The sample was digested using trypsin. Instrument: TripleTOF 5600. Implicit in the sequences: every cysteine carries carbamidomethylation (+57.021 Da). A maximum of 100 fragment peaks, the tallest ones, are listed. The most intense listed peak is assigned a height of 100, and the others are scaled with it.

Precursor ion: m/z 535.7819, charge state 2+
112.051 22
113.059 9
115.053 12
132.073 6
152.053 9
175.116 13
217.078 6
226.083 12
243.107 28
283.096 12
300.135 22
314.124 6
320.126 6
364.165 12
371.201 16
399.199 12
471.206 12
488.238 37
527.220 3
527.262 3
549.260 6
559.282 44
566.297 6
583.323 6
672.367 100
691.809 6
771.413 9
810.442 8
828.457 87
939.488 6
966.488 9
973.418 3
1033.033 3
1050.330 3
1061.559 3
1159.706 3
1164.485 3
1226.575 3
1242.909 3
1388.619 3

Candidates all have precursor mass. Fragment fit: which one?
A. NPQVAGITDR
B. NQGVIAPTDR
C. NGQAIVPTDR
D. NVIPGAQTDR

Answer: B, NQGVIAPTDR.

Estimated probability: 99%
Peak identities: {"672.367": "y6", "828.457": "y8", "559.282": "y5", "488.238": "y4", "243.107": "b2", "300.135": "b3", "371.201": "a4", "175.116": "y1", "226.083": "b2-NH3", "399.199": "b4", "810.442": "y8-H2O", "566.297": "b6-NH3", "583.323": "b6", "939.488": "y9-NH3", "527.262": "prec-NH3²⁺"}